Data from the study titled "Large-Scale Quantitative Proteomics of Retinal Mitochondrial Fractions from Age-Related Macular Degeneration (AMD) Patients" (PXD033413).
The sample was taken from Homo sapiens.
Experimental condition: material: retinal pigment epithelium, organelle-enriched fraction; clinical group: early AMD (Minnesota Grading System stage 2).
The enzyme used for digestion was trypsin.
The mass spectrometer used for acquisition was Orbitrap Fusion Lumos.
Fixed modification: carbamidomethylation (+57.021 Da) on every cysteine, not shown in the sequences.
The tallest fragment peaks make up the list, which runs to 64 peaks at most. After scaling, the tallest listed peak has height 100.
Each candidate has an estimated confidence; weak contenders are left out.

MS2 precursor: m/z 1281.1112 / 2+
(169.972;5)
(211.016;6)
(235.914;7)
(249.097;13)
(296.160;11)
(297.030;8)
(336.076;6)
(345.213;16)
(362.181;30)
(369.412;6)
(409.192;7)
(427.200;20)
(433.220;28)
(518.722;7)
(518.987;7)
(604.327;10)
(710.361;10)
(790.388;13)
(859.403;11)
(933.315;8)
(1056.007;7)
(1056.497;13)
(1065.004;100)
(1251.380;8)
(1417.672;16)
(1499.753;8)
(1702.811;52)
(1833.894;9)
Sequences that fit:
  (pyro)-QHLAPPTMPTSPSSEQVGEATSPTK [90%]
Modifications: cyclisation to pyroglutamate on the N-terminus; Molecular formula: C109H173N29O40S; Calculated monoisotopic mass: 2560.2115 Da; Mass error: -1.4 ppm; Backbone bonds with an ion: 8 of 24; Protein match: Potassium voltage-gated channel subfamily KQT member 4 (KCNQ4, P56696); Residues: 454-478; Precursor neutral mass: 2560.208 Da
Assigned peaks:
- y21++, 1065.004
- y17, 1702.811
- b3, 362.181
- b4, 433.220
- internal PPTM, 427.200
- y3, 345.213
- y14, 1417.672
- b21-H2O++, 1056.497
- y8, 790.388
- b2, 249.097
- internal PPT, 296.160
- b8, 859.403
- b7-H2O, 710.361
- y6, 604.327
- y21-H2O++, 1056.007